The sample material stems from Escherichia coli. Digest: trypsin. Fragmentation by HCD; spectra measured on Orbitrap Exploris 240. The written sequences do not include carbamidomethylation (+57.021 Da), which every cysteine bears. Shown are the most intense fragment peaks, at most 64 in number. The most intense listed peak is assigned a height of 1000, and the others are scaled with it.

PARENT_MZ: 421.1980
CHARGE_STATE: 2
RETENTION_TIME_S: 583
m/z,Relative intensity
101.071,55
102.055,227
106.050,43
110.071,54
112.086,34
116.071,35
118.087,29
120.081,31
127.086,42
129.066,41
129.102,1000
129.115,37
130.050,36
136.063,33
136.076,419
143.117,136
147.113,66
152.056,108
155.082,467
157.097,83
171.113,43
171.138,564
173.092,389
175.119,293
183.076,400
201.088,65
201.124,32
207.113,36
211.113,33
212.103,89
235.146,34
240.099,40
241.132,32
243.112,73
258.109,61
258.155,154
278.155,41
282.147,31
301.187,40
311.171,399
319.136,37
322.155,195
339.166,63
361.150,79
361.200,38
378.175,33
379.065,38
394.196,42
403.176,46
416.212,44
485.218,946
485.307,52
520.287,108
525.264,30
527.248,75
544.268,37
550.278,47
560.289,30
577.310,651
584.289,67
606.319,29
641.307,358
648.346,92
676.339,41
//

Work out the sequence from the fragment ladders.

The precursor sits at m/z 421.1980 with charge 2+, so the neutral mass is 840.381 Da.

Take water plus a proton (19.018) as the start and read the y series from the C-terminus:
y1 175.119: +156.101 = R
y2 322.155: +147.036 = M(+15.99)
y3 485.218: +163.063 = Y
y4 584.289: +99.071 = V
y5 641.307: +57.018 = G
Gap from the last y ion to MH+: 200.08 = a gap consistent with A + E

Reading the b ions from the N-terminus, with a proton (1.007) as the start:
b2 201.088: +200.081 = a gap consistent with A + E
b3 258.109: +57.021 = G

Sequence with mass gaps: [gap 200.081]GVYM(+15.99)R.

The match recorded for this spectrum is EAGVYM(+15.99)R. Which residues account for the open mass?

EA accounts for the 200.081 gap (calc. 200.080).
Total: 840.380 Da calculated, 840.381 Da from the precursor.

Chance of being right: 99%
Fragment assignments: y1+ (175.12), y2+ (322.16), y3+ (485.22), y4+ (584.29), y5+ (641.31), b2+ (201.09), b3+ (258.11), y2-CH4SO+ (258.16), y4-CH4SO+ (520.29), y5-CH4SO+ (577.31), y6-CH4SO+ (648.35), b2-H2O+ (183.08), b3-H2O+ (240.10), b4-H2O+ (339.17), a1+ (102.06), a2+ (173.09), immonium R-NH3 (112.09), immonium R (129.12), immonium Y (136.08)